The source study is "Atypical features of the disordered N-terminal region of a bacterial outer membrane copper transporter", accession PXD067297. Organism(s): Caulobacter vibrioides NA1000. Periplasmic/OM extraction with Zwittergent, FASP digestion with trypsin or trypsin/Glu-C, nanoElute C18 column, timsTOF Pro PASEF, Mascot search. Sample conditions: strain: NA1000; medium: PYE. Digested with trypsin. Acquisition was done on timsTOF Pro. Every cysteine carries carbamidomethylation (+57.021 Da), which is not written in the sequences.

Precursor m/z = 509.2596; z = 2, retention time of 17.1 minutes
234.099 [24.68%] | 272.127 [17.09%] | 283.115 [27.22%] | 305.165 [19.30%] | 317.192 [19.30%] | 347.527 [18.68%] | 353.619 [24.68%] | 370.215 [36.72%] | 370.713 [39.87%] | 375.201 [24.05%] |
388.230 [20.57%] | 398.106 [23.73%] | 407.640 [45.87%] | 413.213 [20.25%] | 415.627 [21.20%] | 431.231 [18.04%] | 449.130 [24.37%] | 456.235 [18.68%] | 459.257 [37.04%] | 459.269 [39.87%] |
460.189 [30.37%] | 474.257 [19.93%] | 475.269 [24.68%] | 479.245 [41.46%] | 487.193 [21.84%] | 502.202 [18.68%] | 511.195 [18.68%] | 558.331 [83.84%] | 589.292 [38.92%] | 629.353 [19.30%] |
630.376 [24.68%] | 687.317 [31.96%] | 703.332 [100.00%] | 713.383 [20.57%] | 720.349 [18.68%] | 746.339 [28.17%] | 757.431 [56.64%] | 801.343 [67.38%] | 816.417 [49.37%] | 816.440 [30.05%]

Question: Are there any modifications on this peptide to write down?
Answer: No, there is none to report.

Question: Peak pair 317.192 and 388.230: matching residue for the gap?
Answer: Measured gap 71.038 versus residue mass 71.037: a match to alanine (A).

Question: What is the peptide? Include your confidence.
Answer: EMQAVAAAAR (prob. 99%)

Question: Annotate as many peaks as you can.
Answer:
y3 317.192
y8-NH3(2+) 370.713
y4 388.230
y5 459.269
b4 460.189
y6 558.331
y8 757.431
Another precursor seems to contribute: TTINDVAER, charge 2, m/z 509.76; its peaks: y3 375.201, y5 589.292, y6 703.332, y7 816.417